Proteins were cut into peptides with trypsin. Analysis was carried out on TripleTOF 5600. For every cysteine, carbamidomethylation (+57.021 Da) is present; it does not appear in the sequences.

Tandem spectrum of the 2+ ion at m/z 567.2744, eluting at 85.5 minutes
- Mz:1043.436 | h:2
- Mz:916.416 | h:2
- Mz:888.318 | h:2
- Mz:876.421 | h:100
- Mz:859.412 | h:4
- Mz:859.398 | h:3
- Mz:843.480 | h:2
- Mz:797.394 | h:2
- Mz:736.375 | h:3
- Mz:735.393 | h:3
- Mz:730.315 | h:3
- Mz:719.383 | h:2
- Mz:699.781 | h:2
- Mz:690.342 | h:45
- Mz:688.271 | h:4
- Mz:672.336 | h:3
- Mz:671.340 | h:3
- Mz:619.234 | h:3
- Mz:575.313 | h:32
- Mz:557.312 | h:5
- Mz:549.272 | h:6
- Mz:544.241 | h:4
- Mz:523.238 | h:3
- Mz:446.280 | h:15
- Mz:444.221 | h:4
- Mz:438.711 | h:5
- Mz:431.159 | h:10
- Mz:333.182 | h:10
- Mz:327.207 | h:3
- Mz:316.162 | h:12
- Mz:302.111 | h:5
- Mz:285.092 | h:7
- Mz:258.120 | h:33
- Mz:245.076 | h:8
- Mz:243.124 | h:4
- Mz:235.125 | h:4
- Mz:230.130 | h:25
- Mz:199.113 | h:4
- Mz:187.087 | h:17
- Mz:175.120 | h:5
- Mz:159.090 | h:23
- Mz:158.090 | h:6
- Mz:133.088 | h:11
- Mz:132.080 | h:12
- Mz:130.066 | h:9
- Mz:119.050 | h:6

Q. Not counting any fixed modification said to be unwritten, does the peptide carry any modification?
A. No modification to report.

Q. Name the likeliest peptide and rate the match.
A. AWWDEISAR
Certainty: 99%
Next best: nothing close

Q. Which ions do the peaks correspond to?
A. y1 = 175.120, y3 = 333.182, y4 = 446.280, y5 = 575.313, y6 = 690.342, y7 = 876.421, y7(2+) = 438.711, b2 = 258.120, b5 = 688.271, y1-17 = 158.090, y3-17 = 316.162, y5-18 = 557.312, y6-18 = 672.336, y7-17 = 859.398, y8-17(2+) = 523.238, a2 = 230.130, internal DE = 245.076, internal WD = 302.111, internal WDEI = 544.241, imm W = 159.090

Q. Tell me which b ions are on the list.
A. b2 and b5.

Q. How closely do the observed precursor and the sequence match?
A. Theoretical m/z = 567.2724, thus error = +3.6 ppm.

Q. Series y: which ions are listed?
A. y1, y3, y4, y5, y6 and y7.

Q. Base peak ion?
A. That's y7 at m/z 876.421, in other words the last 7 residues (WDEISAR), charge 1+.